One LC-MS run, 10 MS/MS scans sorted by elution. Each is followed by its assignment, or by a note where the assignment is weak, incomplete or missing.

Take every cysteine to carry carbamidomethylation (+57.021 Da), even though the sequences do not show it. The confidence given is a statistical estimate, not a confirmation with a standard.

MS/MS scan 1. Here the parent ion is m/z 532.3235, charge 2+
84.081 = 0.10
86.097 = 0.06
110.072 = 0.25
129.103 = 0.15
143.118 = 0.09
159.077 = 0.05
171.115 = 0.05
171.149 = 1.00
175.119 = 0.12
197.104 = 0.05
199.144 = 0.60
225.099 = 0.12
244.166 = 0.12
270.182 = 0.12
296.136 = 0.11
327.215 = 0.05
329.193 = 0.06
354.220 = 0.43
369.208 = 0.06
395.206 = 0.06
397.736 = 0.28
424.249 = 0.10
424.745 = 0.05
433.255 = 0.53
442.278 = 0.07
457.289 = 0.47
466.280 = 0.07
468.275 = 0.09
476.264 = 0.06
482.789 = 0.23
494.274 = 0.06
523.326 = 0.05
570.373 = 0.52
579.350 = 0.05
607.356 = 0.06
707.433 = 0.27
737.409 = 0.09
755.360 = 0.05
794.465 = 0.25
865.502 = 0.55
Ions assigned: b5 (570.373) | b3-NH3 (354.220) | y1 (175.119) | imm K-NH3 (84.081) | y3 (395.206) | imm L/I (86.097) | y4 (494.274) | y4-H2O (476.264) | precursor-H2O^2 (523.326)
Suggested sequence: TRLKAVYGR [30%]
Neutral mass: 1062.632 Da

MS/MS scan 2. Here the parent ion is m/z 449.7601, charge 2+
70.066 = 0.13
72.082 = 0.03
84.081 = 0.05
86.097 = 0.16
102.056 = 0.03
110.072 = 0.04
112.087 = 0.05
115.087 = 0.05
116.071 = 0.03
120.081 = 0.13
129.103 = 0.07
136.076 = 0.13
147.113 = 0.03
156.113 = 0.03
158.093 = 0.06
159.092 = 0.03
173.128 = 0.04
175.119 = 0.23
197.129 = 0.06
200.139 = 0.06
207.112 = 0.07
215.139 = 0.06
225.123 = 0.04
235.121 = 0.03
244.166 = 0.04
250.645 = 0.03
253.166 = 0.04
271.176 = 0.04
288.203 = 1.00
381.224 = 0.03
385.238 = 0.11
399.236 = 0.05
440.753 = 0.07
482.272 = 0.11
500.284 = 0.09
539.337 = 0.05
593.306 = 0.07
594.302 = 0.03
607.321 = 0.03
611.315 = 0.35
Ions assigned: y2 (288.203) | b5 (611.315) | y1 (175.119) | imm L/I (86.097) | imm P (70.066) | y6^2 (385.238) | y4-H2O (482.272) | y4 (500.284) | precursor-H2O^2 (440.753) | b5-H2O (593.306) | y1-NH3 (158.093) | a2 (215.139) | b3 (399.236) | imm R-NH3 (112.087) | y2-NH3 (271.176) | b2-H2O (225.123) | a1 (102.056) | y4^2 (250.645) | b3-H2O (381.224)
Suggested sequence: ELRPDLR [60%]
Neutral mass: 897.506 Da

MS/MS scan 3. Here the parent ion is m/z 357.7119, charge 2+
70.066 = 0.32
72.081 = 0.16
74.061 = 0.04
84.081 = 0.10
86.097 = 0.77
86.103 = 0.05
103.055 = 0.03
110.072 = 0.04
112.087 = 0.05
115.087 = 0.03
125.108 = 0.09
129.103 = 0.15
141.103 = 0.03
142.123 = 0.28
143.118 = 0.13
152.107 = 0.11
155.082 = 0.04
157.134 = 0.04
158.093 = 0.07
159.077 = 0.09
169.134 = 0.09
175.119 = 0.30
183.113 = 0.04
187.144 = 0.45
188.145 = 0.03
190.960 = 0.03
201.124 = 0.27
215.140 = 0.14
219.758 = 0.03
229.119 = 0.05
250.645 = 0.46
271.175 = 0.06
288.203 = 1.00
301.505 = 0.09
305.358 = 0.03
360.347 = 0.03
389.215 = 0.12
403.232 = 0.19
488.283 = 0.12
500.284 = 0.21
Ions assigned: none
Suggested sequence: unidentified
Neutral mass: 713.409 Da

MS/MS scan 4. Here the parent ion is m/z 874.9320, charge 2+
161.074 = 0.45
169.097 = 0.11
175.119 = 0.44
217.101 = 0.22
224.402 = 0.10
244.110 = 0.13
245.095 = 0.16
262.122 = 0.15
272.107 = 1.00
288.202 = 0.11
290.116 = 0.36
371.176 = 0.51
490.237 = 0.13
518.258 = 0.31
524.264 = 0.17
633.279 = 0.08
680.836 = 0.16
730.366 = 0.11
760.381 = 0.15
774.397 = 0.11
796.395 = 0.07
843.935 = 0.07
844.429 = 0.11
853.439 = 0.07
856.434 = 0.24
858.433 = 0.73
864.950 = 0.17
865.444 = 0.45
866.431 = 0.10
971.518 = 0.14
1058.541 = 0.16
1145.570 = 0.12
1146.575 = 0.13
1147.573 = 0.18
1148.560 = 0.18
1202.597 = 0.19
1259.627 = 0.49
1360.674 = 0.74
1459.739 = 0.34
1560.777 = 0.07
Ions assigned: none
Suggested sequence: unassigned
Neutral mass: 1747.849 Da

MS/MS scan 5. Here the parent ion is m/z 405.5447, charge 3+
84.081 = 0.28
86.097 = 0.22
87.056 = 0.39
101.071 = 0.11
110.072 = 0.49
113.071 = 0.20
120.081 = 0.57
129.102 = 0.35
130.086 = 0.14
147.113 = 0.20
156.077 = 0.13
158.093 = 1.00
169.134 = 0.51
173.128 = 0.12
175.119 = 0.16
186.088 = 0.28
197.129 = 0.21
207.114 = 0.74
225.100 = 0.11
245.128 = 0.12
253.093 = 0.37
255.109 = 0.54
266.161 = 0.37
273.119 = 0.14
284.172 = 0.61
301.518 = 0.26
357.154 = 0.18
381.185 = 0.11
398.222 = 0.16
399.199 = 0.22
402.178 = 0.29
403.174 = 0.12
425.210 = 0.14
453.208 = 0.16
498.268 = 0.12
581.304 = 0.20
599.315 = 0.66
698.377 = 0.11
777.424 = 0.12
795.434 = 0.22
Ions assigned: none
Suggested sequence: no peptide assigned
Neutral mass: 1213.612 Da

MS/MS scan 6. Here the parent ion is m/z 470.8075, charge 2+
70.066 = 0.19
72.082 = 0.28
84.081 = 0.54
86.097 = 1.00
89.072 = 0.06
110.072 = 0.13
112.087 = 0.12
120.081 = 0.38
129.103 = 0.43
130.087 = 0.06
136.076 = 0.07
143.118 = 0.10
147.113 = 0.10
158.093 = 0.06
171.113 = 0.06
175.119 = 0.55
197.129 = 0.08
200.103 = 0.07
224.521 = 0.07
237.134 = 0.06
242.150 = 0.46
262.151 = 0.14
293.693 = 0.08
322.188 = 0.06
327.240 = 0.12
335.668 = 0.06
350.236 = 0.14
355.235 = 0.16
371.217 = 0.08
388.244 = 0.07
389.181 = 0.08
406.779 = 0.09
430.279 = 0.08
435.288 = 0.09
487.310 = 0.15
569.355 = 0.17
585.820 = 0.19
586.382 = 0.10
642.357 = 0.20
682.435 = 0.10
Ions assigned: imm L/I (86.097) | y1 (175.119) | imm V (72.082) | y5-NH3 (569.355) | b4 (355.235) | imm R-NH3 (112.087) | a4 (327.240) | a2 (143.118) | y5 (586.382) | y5^2 (293.693) | y4 (430.279) | y1-NH3 (158.093) | b2 (171.113)
Suggested sequence: VALARALAR [45%]; alternatively VAALRALAR [5%]
These differ by one swap of neighbours.
Neutral mass: 939.600 Da

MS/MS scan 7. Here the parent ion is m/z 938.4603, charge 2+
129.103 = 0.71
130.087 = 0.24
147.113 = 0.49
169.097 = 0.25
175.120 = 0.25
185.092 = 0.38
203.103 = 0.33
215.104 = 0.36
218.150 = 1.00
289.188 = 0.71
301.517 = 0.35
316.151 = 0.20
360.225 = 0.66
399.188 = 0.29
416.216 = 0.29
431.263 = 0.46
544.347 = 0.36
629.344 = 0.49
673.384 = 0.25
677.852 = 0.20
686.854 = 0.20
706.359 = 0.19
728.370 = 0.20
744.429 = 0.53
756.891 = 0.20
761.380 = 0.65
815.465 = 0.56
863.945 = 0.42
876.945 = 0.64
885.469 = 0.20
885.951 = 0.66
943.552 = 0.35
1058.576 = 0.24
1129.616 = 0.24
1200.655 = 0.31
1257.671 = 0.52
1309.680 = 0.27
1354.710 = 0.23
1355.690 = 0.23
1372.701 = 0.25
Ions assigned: none
Suggested sequence: unassigned
Neutral mass: 1874.906 Da

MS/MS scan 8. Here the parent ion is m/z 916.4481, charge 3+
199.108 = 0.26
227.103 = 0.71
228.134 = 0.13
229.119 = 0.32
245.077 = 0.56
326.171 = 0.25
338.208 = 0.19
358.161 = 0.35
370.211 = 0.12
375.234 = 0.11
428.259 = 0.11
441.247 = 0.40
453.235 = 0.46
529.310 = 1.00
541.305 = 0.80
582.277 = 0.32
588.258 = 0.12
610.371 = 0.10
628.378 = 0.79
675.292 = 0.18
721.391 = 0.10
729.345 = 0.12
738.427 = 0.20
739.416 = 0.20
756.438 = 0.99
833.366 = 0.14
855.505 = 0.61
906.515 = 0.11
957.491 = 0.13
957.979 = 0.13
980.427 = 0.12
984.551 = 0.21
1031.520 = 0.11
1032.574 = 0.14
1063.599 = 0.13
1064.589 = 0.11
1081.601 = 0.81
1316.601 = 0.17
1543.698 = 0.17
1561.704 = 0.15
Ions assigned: none
Suggested sequence: no peptide assigned
Neutral mass: 2746.322 Da

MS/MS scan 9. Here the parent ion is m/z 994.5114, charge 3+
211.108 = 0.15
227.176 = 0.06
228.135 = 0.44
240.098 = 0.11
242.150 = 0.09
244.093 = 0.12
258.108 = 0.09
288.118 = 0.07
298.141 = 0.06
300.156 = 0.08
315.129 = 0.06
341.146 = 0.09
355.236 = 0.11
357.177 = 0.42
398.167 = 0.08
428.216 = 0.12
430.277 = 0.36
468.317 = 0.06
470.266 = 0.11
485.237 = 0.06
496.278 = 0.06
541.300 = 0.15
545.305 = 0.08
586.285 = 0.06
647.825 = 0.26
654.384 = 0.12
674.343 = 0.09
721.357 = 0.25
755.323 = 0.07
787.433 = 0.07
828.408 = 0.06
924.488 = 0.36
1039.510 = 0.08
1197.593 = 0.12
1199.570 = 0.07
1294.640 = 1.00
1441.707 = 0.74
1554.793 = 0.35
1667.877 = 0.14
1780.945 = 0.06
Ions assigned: b13-H2O (1294.640) | b2 (228.135) | b3 (357.177) | b2-NH3 (211.108) | b16-H2O (1667.877) | internal ADG (244.093) | internal GALL (355.236) | internal GAL (242.150) | internal GEI (300.156) | internal TGE (288.118) | b7-NH3 (755.323) | internal ADGA (315.129) | b5 (586.285) | b4 (485.237)
Suggested sequence: NLEQTGEIADGALLIFPSADHLEDTAIK [60%]
Neutral mass: 2980.512 Da

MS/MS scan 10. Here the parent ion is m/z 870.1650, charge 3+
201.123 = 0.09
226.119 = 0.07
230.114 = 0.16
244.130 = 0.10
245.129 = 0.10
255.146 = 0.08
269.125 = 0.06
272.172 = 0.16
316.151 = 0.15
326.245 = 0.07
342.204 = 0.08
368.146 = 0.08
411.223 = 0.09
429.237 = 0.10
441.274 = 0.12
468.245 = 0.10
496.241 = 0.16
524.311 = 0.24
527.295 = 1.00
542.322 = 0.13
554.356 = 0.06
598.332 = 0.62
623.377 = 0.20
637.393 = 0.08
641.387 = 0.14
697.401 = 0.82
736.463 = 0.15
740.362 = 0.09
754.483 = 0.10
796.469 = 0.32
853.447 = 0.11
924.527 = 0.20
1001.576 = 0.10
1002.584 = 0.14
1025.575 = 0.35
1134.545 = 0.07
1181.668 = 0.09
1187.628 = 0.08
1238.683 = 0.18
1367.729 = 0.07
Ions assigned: none
Suggested sequence: no confident match
Neutral mass: 2607.473 Da

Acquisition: Organism: Streptomyces peucetius subsp. caesius. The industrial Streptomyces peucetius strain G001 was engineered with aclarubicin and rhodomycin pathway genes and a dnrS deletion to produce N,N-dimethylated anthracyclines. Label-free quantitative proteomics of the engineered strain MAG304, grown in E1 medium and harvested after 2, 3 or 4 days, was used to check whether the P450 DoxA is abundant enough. The digesting enzyme was trypsin. Peptides were fragmented with HCD and the spectra were recorded on Q Exactive HF.